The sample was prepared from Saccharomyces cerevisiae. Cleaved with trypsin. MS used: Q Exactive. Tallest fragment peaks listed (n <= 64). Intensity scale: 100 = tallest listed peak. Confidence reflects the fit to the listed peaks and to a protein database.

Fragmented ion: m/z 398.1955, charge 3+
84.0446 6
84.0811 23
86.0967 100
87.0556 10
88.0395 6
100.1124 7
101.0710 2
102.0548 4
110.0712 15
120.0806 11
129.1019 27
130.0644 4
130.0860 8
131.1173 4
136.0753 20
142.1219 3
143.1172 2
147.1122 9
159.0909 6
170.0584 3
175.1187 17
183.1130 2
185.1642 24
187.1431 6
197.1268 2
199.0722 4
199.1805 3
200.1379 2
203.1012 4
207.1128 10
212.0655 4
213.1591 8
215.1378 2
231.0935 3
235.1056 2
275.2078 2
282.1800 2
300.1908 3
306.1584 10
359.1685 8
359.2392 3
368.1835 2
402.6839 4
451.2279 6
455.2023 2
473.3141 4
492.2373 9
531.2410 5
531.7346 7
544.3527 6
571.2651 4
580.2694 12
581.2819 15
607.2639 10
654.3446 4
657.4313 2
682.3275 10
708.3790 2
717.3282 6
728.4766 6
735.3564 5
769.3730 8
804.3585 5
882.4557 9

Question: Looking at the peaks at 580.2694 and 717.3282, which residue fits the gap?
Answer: They sit 137.0588 apart, and that matches histidine (H) (residue mass 137.0589).

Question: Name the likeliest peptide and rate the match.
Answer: IQFSHEFER (prob. 99%)

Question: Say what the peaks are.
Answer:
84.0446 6 immonium E-18
84.0811 23 ?
86.0967 100 immonium L/I
87.0556 10 ?
88.0395 6 ?
100.1124 7 ?
101.0710 2 immonium Q
102.0548 4 immonium E
110.0712 15 immonium H
120.0806 11 immonium F
129.1019 27 ?
130.0644 4 ?
130.0860 8 ?
131.1173 4 ?
136.0753 20 ?
142.1219 3 ?
143.1172 2 ?
147.1122 9 ?
159.0909 6 ?
170.0584 3 ?
175.1187 17 y1
183.1130 2 ?
185.1642 24 ?
187.1431 6 ?
197.1268 2 ?
199.0722 4 ?
199.1805 3 ?
200.1379 2 ?
203.1012 4 ?
207.1128 10 ?
212.0655 4 ?
213.1591 8 ?
215.1378 2 ?
231.0935 3 ?
235.1056 2 ?
275.2078 2 ?
282.1800 2 ?
300.1908 3 ?
306.1584 10 ?
359.1685 8 y5(2+)
359.2392 3 ?
368.1835 2 ?
402.6839 4 y6(2+)
451.2279 6 y3
455.2023 2 ?
473.3141 4 ?
492.2373 9 ?
531.2410 5 y8-18(2+)
531.7346 7 y8-17(2+)
544.3527 6 ?
571.2651 4 ?
580.2694 12 y4
581.2819 15 ?
607.2639 10 ?
654.3446 4 ?
657.4313 2 ?
682.3275 10 ?
708.3790 2 ?
717.3282 6 y5
728.4766 6 ?
735.3564 5 ?
769.3730 8 ?
804.3585 5 y6
882.4557 9 ?

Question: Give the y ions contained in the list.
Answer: y1, y3, y4, y5 and y6.

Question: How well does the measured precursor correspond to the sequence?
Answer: m/z calculated: 398.1964. Resulting error: -2.2 ppm.